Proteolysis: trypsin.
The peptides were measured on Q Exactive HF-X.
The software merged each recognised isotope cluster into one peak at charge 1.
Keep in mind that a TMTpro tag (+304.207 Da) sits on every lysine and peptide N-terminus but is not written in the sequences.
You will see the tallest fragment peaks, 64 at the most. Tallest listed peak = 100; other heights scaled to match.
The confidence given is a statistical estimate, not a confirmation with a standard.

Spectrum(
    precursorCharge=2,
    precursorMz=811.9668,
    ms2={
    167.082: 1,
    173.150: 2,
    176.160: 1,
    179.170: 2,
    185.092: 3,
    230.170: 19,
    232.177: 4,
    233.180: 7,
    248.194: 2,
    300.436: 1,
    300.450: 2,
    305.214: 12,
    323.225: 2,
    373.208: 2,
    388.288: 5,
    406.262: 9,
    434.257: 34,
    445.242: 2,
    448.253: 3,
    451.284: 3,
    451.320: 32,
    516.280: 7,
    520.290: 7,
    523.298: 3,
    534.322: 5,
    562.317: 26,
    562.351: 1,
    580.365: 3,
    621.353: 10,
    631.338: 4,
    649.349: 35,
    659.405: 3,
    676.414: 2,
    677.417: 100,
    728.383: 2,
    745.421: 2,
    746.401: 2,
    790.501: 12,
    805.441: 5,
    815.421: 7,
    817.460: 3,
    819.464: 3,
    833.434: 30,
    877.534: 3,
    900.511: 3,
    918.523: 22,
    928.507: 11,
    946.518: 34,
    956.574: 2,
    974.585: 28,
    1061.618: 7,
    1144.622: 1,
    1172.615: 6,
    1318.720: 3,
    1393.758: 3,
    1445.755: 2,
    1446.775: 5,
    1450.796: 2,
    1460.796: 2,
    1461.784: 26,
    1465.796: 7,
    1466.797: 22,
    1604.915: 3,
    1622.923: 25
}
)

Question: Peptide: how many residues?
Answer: It contains 9 residues.

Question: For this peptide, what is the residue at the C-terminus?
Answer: Lysine, symbol K.

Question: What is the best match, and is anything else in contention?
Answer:
1. EQSPSLPEK (very strong)

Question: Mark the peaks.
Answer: 451.320 y1, 580.365 y2, 677.417 y3, 790.501 y4, 877.534 y5, 974.585 y6, 1061.618 y7, 434.257 b1, 562.317 b2, 649.349 b3, 746.401 b4, 833.434 b5, 946.518 b6, 1172.615 b8, 562.351 y2-H2O, 659.405 y3-H2O, 956.574 y6-H2O, 631.338 b3-H2O, 815.421 b5-H2O, 928.507 b6-H2O, 406.262 a1, 534.322 a2, 621.353 a3, 805.441 a5, 918.523 a6, 1144.622 a8, 1622.923 precursor, 167.082 SP-H2O internal, 185.092 SP internal, 305.214 cleaved tag

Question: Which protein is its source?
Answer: Heat shock 70 kDa protein 12B (HSPA12B, Q96MM6), residues 190 to 198.